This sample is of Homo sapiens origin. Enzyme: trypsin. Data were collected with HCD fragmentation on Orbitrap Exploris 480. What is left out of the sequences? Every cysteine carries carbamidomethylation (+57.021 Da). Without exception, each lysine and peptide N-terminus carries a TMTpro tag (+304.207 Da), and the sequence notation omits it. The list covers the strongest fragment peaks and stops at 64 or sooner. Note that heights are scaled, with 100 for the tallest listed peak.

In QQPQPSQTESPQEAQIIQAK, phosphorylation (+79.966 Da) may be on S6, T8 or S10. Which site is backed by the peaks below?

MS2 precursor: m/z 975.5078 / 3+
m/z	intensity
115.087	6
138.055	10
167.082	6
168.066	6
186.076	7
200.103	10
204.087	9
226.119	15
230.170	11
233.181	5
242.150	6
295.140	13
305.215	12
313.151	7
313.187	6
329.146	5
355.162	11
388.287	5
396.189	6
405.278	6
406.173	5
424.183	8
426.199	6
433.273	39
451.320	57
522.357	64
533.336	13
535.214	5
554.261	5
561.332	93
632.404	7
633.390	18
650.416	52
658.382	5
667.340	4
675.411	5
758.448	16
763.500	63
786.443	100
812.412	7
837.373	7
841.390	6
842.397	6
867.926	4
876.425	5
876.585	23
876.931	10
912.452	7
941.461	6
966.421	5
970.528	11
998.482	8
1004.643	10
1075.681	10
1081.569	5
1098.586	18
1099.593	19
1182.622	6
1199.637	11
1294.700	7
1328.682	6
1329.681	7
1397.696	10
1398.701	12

The modification is on S10: QQPQPSQTES[Phospho]PQEAQIIQAK. Supporting ion data: b8 at 1199.637 and b9 at 1328.682. Fit: S10, not T8. Ion(s) b6 at 970.528, b7 at 1098.586 and b8 at 1199.637: match for S10, no match for S6.

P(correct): 0.99
Explained peaks:
200.103: int. AQ
226.119: int. QP
242.150: int. QI
295.140: int. QPS-H2O
305.215: tag ion
313.151: int. QPS
313.187: int. AQI
329.146: int. QEA
355.162: int. PQE
405.278: a1
426.199: int. PQEA
433.273: b1
451.320: y1
522.357: y2
533.336: a2
554.261: int. PQEAQ
561.332: b2
632.404: y3-H2O
633.390: y3-NH3
650.416: y3
658.382: b3
667.340: int. PQEAQI
758.448: a4
763.500: y4
786.443: b4
876.585: y5
970.528: b6
1004.643: y6
1075.681: y7
1081.569: b7-NH3
1098.586: b7
1099.593: b7 13C
1199.637: b8
1328.682: b9
1329.681: b9 13C
1397.696: b10-H3PO4
1398.701: b10-H3PO4 13C